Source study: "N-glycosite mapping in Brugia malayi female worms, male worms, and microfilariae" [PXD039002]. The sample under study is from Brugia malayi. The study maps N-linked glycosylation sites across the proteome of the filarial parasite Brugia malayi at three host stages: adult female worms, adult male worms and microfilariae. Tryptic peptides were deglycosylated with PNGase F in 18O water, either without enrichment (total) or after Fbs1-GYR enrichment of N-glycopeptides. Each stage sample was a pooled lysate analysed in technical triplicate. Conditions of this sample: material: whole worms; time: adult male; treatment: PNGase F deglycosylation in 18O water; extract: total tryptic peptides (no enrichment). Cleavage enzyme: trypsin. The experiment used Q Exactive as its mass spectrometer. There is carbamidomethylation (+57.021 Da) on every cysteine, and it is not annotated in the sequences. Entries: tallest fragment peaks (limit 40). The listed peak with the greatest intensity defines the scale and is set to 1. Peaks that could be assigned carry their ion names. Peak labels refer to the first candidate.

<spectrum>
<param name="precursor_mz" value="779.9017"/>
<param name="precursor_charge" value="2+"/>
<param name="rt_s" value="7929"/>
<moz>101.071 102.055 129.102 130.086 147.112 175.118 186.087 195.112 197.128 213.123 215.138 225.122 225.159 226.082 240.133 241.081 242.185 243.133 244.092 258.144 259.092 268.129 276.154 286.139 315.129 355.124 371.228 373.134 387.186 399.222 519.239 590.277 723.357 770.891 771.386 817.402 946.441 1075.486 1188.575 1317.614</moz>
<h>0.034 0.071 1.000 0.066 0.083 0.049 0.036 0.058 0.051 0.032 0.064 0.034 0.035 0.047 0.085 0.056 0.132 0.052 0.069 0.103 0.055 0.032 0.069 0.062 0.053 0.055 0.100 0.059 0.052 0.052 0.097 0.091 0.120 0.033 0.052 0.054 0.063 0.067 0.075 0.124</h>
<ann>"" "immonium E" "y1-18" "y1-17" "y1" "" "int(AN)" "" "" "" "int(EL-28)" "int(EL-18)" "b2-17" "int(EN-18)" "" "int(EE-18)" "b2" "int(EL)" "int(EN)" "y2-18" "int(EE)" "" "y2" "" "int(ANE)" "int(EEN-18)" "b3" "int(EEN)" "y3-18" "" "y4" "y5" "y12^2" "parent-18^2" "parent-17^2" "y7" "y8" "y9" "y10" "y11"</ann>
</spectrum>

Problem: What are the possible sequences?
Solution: IKELEENIANEEK [99%]

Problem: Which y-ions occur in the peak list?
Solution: y1, y2, y4, y5, y7, y8, y9, y10, y11 and y12.

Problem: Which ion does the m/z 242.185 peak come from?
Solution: m/z 242.185 corresponds to b2, i.e. the first 2 residues (IK), charge 1+.

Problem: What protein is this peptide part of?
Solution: Myosin heavy chain (Q04009), residues 863 to 875; number of other genes with the same peptide: 1.